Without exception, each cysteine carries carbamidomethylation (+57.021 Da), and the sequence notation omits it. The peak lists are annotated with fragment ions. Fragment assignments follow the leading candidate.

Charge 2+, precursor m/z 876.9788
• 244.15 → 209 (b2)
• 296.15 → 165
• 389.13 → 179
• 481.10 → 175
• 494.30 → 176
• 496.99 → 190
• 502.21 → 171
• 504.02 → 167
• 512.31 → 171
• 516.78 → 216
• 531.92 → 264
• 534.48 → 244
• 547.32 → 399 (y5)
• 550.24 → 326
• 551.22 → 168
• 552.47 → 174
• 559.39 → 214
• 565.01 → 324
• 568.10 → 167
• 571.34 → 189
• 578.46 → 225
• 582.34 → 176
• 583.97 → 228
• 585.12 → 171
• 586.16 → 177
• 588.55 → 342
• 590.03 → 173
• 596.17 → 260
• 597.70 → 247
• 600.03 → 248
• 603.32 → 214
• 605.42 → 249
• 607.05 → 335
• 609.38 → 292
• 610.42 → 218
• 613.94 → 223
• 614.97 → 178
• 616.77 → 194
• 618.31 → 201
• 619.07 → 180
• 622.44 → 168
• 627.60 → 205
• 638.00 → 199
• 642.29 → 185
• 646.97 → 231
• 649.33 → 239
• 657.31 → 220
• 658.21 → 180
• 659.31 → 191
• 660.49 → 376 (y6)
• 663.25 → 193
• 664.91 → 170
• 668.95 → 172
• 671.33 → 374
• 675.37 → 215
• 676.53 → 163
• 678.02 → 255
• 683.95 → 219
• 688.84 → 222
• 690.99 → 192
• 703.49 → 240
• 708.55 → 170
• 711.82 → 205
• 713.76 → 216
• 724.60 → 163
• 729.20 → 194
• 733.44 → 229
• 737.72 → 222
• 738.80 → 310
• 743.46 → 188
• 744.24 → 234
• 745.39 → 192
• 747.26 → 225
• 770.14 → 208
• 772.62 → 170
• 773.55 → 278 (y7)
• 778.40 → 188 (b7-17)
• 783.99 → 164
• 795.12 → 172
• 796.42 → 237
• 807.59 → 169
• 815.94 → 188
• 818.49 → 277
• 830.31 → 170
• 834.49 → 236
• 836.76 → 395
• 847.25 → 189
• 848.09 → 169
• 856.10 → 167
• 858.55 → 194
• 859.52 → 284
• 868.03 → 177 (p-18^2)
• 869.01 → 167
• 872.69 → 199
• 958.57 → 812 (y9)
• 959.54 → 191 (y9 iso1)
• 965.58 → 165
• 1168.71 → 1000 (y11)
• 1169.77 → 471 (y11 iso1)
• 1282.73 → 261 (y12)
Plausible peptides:
1) ENLNNPIGQLLTELGK: good
Modifications: none; Chemical formula: C76H129N21O26; Theoretical neutral mass: 1751.9418 Da; Mass error: +0.7 ppm; Share of listed intensity explained: 19%; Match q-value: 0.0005; Neutral mass: 1751.943 Da; Residues whose order the peaks leave open: E1-N2, L3-N4, P6-I7, G8-Q9, T12-K16

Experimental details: The sample: organism: enrichment culture (Acetobacterium wieringae and Comamonas sp.); material: cells; medium: H2/bicarbonate minimal medium; treatment: isoprene; time: 10 days. Enzyme: trypsin. Tandem mass spectra were obtained on Orbitrap Fusion Lumos by means of HCD fragmentation. The fragment scans are low resolution (about ±0.5 m/z).